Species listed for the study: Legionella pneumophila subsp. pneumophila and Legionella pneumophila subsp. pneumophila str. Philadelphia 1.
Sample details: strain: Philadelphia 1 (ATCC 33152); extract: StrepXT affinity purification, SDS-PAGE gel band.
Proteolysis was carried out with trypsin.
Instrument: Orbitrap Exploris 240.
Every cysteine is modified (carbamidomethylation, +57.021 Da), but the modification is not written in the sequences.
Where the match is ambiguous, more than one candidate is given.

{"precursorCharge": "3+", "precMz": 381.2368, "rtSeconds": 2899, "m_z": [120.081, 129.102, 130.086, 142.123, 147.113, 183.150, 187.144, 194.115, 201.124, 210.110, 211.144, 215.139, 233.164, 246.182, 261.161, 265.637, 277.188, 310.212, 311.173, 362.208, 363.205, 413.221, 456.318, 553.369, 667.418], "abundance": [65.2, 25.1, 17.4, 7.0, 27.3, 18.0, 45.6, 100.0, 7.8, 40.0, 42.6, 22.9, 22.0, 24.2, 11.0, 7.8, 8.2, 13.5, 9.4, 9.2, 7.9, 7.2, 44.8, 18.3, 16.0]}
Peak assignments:
- 147.113: y1 +K
- 246.182: y2 +V
- 456.318: y4 +PL
- 553.369: y5 +P
- 277.188: y5^2
- 667.418: y7 +GG
- 215.139: b2 +TI
- 362.208: b3 +F
- 129.102: y1-H2O
- 130.086: y1-NH3
- 187.144: a2
- 183.150: PL-CO internal
- 211.144: PL internal
- 233.164: IF-CO internal
- 261.161: IF internal
- 310.212: PLV internal
- 120.081: immonium F
Plausible peptides:
1. TIFLGGPPLVK (99%)
Modified residues: none
Mass error: -1.8 ppm
Cleavages seen: 7 of 10
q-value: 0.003
Protein match: Propionyl CoA carboxylase beta subunit (lpg1827, Q5ZUH1)
Residues whose order the peaks leave open: T1-I2, P8-L9